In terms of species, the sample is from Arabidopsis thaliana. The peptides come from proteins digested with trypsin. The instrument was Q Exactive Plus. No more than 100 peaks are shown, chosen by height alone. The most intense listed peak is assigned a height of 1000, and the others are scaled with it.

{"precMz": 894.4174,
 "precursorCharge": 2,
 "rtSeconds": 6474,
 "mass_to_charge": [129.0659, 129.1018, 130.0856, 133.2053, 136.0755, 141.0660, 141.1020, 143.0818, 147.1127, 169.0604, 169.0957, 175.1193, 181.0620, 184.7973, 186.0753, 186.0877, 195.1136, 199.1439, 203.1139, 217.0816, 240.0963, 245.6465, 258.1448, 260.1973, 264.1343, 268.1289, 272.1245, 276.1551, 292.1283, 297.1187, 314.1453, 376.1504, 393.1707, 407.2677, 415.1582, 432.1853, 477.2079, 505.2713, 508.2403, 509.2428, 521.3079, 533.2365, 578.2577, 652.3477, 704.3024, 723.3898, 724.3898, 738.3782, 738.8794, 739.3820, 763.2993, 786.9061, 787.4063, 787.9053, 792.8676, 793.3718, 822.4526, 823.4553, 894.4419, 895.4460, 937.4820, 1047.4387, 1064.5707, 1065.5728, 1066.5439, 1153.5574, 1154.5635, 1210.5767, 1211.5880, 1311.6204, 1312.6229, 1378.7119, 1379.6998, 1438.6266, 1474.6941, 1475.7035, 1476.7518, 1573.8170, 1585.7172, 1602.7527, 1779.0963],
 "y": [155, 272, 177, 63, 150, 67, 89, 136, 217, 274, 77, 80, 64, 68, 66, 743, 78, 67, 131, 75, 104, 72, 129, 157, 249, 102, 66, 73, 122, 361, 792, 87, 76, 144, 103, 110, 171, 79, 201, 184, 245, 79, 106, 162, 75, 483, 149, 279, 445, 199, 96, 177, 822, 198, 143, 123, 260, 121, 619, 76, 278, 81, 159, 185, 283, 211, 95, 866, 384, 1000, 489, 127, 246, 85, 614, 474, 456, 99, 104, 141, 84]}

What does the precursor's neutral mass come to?
1786.820 Da, obtained as 2 × (m/z − 1.00728).

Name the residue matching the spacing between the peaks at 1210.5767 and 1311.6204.
For a gap of 101.0437, the match is threonine (T), with residue mass 101.0477.

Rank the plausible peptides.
{"GQQYTGSEDVAMNFIK": 0.99}

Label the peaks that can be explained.
mz,ion
147.11,y1
260.20,y2
407.27,y3
521.31,y4
652.35,y5
723.39,y6
822.45,y7
937.48,y8
1153.56,y10
1210.58,y11
1311.62,y12
1474.69,y13
1602.75,y14
186.09,b2
314.15,b3
477.21,b4
578.26,b5
129.10,y1-H2O
130.09,y1-NH3
1585.72,y14-NH3
792.87,y14-H2O 2+
169.06,b2-NH3
297.12,b3-NH3
704.30,b7-H2O
1047.44,b10-H2O
217.08,internal SE
264.13,internal QY-CO
292.13,internal QY
136.08,Imm-Y
724.39,y6 M+1
793.37,y14-H2O 2+ M+1
823.46,y7 M+1
1154.56,y10 M+1
1211.59,y11 M+1
1312.62,y12 M+1
1475.70,y13 M+1

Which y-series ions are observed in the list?
y1, y2, y3, y4, y5, y6, y7, y8, y10, y11, y12, y13 and y14.

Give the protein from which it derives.
Probable serine/threonine-protein kinase SIS8 (SIS8, Q9C9U5), residues 349 to 364; number of other genes with the same peptide: 4.